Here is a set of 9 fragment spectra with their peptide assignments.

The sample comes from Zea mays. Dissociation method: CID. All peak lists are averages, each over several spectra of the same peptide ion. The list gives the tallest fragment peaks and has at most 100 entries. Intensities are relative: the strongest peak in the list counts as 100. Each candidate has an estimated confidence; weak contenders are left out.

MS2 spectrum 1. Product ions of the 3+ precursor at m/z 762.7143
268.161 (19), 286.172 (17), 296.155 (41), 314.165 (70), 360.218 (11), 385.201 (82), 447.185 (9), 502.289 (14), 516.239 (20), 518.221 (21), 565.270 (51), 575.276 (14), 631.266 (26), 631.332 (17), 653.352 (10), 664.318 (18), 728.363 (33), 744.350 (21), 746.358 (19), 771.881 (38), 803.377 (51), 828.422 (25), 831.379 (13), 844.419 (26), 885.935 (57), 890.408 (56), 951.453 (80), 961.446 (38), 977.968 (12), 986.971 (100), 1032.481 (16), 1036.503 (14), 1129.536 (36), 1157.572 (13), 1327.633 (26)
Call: [Acetyl]-ATVAMDISKPTPAASGDEAAAAAK
Estimated confidence: secure, 99%
Could also be: none
Intensity explained: 90%; Bonds covered: 17 of 23
Annotation: 286.172 (a3); 296.155 (b3-18); 314.165 (b3); 360.218 (y4); 385.201 (b4); 447.185 (internal-MDIS); 502.289 (y6); 516.239 (b5); 565.270 (y13^2+); 631.266 (b6); 631.332 (y7); 664.318 (y15^2+); 728.363 (y16^2+); 744.350 (b7); 746.358 (y8); 771.881 (y17^2+); 803.377 (y9); 831.379 (b8); 885.935 (y19^2+); 890.408 (y10); 951.453 (y20^2+); 961.446 (y11); 977.968 (y21-18^2+); 986.971 (y21^2+); 1032.481 (y12); 1036.503 (y22^2+); 1129.536 (y13); 1157.572 (b11); 1327.633 (y15)

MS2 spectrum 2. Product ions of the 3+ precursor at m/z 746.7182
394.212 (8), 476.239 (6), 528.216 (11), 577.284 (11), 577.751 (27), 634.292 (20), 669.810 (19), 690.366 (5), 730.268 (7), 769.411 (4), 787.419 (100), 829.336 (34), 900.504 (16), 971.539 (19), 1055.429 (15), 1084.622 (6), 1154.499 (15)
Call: ANHEYDVPEVIALPITGGNTK
Estimated confidence: secure, 99%
Could also be: none
Intensity explained: 100%; Bonds covered: 10 of 20
Annotation: 394.212 (y8^2+); 476.239 (y5); 528.216 (b9^2+); 577.284 (y6); 577.751 (b10^2+); 634.292 (b11^2+); 669.810 (b12^2+); 690.366 (y7); 730.268 (b6); 769.411 (y8-18); 787.419 (y8); 829.336 (b7); 900.504 (y9); 971.539 (y10); 1055.429 (b9); 1084.622 (y11); 1154.499 (b10)

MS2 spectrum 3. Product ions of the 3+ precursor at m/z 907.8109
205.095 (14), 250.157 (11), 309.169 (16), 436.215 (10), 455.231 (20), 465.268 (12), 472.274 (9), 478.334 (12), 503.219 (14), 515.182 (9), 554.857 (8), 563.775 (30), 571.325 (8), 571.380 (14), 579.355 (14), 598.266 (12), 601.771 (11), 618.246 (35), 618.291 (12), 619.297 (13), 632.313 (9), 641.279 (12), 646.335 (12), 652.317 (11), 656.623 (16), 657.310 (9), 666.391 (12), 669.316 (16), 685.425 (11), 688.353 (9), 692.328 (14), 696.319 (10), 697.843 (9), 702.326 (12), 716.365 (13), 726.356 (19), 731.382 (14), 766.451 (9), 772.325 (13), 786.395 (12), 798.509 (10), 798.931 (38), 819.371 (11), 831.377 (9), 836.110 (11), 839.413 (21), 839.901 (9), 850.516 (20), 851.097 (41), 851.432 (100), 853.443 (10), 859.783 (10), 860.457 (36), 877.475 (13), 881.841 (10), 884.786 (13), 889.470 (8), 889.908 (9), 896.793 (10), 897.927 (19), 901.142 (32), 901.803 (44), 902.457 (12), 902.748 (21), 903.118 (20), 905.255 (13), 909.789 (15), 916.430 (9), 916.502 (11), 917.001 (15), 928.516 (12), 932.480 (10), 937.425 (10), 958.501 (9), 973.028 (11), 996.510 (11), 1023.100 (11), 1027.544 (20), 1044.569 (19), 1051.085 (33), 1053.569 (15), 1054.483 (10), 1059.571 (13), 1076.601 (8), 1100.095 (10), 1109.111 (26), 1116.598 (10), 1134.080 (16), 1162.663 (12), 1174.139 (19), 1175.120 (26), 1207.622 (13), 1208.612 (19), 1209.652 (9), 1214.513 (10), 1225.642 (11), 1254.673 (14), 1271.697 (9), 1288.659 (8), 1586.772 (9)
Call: AVHFYLQEHPDLINDMLNVLALR
Estimated confidence: secure, 99%
Could also be: none
Intensity explained: 31%; Bonds covered: 13 of 22
Annotation: 455.231 (b4); 465.268 (y8^2+); 571.380 (y5); 618.291 (b5); 669.316 (b11^2+); 685.425 (y6); 731.382 (b6); 798.509 (y7); 798.931 (y14^2+); 839.413 (b14^2+); 839.901 (b14^2+ iso1); 851.097 (y21^3+); 851.432 (y21^3+ iso1); 901.803 (p-18^3+); 1027.544 (y9-17); 1044.569 (y9); 1134.080 (y19^2+); 1207.622 (y20^2+); 1208.612 (b21-18^2+); 1254.673 (y11-17); 1271.697 (y11)

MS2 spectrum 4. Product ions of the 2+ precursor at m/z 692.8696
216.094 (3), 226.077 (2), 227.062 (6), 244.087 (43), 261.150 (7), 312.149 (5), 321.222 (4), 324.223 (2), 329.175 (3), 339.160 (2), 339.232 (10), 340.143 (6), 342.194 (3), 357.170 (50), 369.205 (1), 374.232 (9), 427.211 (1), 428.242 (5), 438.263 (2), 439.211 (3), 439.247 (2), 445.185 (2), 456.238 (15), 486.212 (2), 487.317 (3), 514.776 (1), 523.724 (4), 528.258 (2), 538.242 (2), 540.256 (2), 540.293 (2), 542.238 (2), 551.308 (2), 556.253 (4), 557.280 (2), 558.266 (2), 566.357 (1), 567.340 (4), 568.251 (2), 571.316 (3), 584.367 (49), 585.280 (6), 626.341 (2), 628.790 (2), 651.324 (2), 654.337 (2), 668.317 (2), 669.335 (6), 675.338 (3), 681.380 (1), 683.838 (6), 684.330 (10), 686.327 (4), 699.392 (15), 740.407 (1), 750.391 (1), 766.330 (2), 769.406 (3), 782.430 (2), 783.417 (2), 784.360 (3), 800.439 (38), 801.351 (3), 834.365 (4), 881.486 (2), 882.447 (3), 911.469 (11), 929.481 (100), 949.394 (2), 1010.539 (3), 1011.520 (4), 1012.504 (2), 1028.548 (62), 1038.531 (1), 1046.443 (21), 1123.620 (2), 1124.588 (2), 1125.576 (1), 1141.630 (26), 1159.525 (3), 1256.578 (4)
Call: DQLVETDPLLNK
Estimated confidence: secure, 99%
Could also be: none
Intensity explained: 79%; Bonds covered: 9 of 11
Annotation: 216.094 (a2); 226.077 (b2-18); 227.062 (b2-17); 244.087 (b2); 261.150 (y2); 324.223 (internal-PLL); 329.175 (a3); 339.160 (b3-18); 340.143 (b3-17); 342.194 (internal-LVE); 357.170 (b3); 374.232 (y3); 427.211 (internal-TDPL); 428.242 (a4); 438.263 (internal-PLLN); 439.211 (b4-17); 439.247 (internal-DPLL); 445.185 (internal-VETD); 456.238 (b4); 487.317 (y4); 514.776 (y9^2+); 557.280 (a5); 567.340 (y5-17); 568.251 (b5-17); 571.316 (y10^2+); 584.367 (y5); 585.280 (b5); 626.341 (y11-18^2+); 668.317 (b6-18); 681.380 (y6-18); 686.327 (b6); 699.392 (y6); 782.430 (y7-18); 783.417 (y7-17); 800.439 (y7); 801.351 (b7); 911.469 (y8-18); 929.481 (y8); 1010.539 (y9-18); 1028.548 (y9); 1123.620 (y10-18); 1141.630 (y10)

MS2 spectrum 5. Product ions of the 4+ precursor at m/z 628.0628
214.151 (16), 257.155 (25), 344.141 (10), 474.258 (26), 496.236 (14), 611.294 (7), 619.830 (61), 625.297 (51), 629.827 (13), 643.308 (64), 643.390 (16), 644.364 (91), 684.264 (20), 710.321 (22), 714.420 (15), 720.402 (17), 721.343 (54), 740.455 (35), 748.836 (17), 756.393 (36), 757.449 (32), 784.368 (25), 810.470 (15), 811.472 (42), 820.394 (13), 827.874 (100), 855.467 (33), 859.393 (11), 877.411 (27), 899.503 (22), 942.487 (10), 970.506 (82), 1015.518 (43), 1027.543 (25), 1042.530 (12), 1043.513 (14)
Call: AIHSSFLVSADMAHALHPNYAEK
Estimated confidence: probable, 90%
Could also be: none
Intensity explained: 40%; Bonds covered: 8 of 22
Annotation: 496.236 (b5); 625.297 (b6-18); 643.308 (b6); 721.343 (y6); 748.836 (y13^2+); 756.393 (b7); 784.368 (y14^2+); 827.874 (y15^2+); 855.467 (b8); 877.411 (y16^2+); 942.487 (b9); 1042.530 (y9)

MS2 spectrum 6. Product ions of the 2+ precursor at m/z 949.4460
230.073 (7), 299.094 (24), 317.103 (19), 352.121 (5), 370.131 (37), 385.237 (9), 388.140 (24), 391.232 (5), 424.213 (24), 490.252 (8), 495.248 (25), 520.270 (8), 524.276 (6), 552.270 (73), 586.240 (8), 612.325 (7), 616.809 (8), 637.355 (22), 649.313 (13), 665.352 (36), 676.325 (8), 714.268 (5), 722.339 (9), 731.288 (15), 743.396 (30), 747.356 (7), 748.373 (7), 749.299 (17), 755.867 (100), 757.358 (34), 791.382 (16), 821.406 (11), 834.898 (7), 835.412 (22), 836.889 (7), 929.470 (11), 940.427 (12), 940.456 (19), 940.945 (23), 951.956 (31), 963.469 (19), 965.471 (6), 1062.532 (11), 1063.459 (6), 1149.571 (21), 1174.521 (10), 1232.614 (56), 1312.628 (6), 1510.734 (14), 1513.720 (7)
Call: DNSAPTYSVQSVEEIMK
Estimated confidence: secure, 99%
Could also be: none
Intensity explained: 47%; Bonds covered: 12 of 16
Annotation: 230.073 (b2); 299.094 (b3-18); 317.103 (b3); 370.131 (b4-18); 388.140 (b4); 391.232 (y3); 520.270 (y4); 586.240 (b6); 649.313 (y5); 676.325 (internal-PTYSVQ); 731.288 (b7-18); 747.356 (y13-17^2+); 748.373 (y6); 749.299 (b7); 755.867 (y13^2+); 791.382 (y14^2+); 834.898 (y15^2+); 835.412 (y7); 940.427 (p-18^2+); 963.469 (y8); 1062.532 (y9); 1063.459 (b10); 1149.571 (y10); 1312.628 (y11); 1510.734 (y13)

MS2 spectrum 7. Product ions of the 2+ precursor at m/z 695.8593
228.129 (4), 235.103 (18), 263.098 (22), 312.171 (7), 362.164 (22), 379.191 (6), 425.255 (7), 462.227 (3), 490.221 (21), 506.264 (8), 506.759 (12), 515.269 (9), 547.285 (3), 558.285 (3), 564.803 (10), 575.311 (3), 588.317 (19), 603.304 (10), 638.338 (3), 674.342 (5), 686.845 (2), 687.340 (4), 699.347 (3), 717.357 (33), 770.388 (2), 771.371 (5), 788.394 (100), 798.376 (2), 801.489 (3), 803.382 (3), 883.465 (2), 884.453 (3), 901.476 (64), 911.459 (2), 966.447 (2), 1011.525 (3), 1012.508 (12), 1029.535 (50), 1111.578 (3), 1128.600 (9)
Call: DFVQIAEYLHR
Estimated confidence: secure, 99%
Could also be: none
Intensity explained: 96%; Bonds covered: 9 of 10
Annotation: 228.129 (internal-VQ); 235.103 (a2); 263.098 (b2); 312.171 (y2); 362.164 (b3); 425.255 (y3); 462.227 (a4); 490.221 (b4); 506.264 (y8-18^2+); 506.759 (y8-17^2+); 515.269 (y8^2+); 564.803 (y9^2+); 575.311 (a5); 588.317 (y4); 603.304 (b5); 638.338 (y10^2+); 674.342 (b6); 686.845 (p-18^2+); 687.340 (p-17^2+); 699.347 (y5-18); 717.357 (y5); 770.388 (y6-18); 771.371 (y6-17); 788.394 (y6); 803.382 (b7); 883.465 (y7-18); 884.453 (y7-17); 901.476 (y7); 966.447 (b8); 1011.525 (y8-18); 1012.508 (y8-17); 1029.535 (y8); 1111.578 (y9-17); 1128.600 (y9)

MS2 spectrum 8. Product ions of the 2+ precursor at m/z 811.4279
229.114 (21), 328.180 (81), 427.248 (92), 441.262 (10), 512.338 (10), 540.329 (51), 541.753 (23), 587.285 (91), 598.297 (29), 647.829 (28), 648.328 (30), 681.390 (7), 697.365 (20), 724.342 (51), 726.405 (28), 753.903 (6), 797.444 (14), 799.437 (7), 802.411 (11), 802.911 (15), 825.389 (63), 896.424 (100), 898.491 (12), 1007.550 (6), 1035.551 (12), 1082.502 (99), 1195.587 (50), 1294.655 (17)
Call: DLVVLWATHPWER
Estimated confidence: secure, 99%
Could also be: none
Intensity explained: 97%; Bonds covered: 9 of 12
Annotation: 229.114 (b2); 328.180 (b3); 427.248 (b4); 512.338 (a5); 540.329 (b5); 541.753 (y8^2+); 587.285 (y4); 598.297 (y9^2+); 647.829 (y10^2+); 648.328 (y10^2+ iso1); 697.365 (y11^2+); 724.342 (y5); 726.405 (b6); 753.903 (y12^2+); 797.444 (b7); 802.411 (p-18^2+); 802.911 (p-17^2+); 825.389 (y6); 896.424 (y7); 898.491 (b8); 1007.550 (a9); 1035.551 (b9); 1082.502 (y8); 1195.587 (y9); 1294.655 (y10)

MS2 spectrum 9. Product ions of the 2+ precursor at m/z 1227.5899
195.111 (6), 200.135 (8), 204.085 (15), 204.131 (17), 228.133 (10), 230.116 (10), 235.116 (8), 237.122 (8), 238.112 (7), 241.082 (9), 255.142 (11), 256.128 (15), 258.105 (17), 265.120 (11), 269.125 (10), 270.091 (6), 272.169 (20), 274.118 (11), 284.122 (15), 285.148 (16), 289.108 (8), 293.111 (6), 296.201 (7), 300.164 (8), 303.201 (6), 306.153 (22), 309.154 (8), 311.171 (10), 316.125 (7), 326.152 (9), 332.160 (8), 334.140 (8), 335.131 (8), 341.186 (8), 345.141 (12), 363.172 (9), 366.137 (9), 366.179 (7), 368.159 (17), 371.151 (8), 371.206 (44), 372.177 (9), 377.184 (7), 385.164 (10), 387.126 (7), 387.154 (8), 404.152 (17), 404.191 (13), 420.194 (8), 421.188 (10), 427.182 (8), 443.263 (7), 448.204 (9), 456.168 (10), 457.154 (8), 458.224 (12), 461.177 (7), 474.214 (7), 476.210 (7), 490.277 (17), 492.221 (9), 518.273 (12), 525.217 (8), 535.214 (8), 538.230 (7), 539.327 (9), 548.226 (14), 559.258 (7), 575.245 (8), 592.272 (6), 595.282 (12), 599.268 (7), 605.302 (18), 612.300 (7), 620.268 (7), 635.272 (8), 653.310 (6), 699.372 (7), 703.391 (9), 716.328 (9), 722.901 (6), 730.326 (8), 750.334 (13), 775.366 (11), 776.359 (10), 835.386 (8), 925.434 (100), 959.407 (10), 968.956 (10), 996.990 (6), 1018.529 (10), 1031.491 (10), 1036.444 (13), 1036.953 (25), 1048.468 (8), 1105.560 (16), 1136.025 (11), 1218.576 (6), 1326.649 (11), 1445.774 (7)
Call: ALWFSPPTNDGYSGTGTYGPLPR
Estimated confidence: probable, 90%
Could also be: none
Intensity explained: 26%; Bonds covered: 7 of 22
Annotation: 255.142 (y2-17); 272.169 (y2); 332.160 (internal-FSP); 371.206 (b3); 421.188 (internal-WFS); 490.277 (a4); 518.273 (b4); 539.327 (y5); 605.302 (b5); 925.434 (y18^2+); 968.956 (y19^2+); 1018.529 (y10); 1105.560 (y11); 1218.576 (p-18^2+)